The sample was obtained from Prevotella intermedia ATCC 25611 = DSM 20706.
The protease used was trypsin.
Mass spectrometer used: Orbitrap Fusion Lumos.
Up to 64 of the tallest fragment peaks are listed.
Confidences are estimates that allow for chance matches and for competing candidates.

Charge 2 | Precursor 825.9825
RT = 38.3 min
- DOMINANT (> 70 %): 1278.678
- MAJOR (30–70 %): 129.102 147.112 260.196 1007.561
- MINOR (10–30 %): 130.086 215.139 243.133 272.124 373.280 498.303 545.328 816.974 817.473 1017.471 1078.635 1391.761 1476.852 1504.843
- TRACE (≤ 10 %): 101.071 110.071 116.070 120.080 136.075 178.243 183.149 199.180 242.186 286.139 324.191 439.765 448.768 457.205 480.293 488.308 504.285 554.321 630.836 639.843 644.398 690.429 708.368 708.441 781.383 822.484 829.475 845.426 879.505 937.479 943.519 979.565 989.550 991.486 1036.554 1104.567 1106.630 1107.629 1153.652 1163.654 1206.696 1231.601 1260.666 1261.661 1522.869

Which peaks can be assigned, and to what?
147.112 -> y1 +K | 260.196 -> y2 +L | 373.280 -> y3 +L | 488.308 -> y4 +D | 545.328 -> y5 +G | 644.398 -> y6 +V | 829.475 -> y8 +GQ | 943.519 -> y9 +N | 1153.652 -> y11 +PI | 243.133 -> b2 +EI | 498.303 -> b4 +VR | 708.441 -> b6 +PI | 822.484 -> b7 +N | 879.505 -> b8 +G | 1007.561 -> b9 +Q | 504.285 -> b9^2+ | 1106.630 -> b10 +V | 1163.654 -> b11 +G | 1278.678 -> b12 +D | 639.843 -> b12^2+ | 1391.761 -> b13 +L | 1504.843 -> b14 +L | 129.102 -> y1-H2O | 130.086 -> y1-NH3 | 242.186 -> y2-H2O | 324.191 -> b3-H2O | 480.293 -> b4-H2O | 690.429 -> b6-H2O | 989.550 -> b9-H2O | 1260.666 -> b12-H2O | 1261.661 -> b12-NH3 | 630.836 -> b12-H2O^2+ | 215.139 -> a2 | 979.565 -> a9 | 1078.635 -> a10 | 1476.852 -> a14 | 816.974 -> precursor-H2O^2+ | 817.473 -> precursor-NH3^2+ | 272.124 -> int(VGD) | 286.139 -> int(GDL) | 101.071 -> imm(Q) | 1107.629 -> b10 13C

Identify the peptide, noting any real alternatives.
EIVRPINGQVGDLLK
Reliability: almost certain
Other contenders: nothing close

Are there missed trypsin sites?
There are none.

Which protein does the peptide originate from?
Pyruvate:ferredoxin (Flavodoxin) oxidoreductase (nifJ, A0A2M8TLQ2), residues 641 to 655 (shared; other genes: 2).

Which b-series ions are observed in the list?
b2, b4, b6, b7, b8, b9, b10, b11, b12, b13 and b14.

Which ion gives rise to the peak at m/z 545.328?
That's y5 at m/z 545.328, in other words the last 5 residues (GDLLK), charge 1+.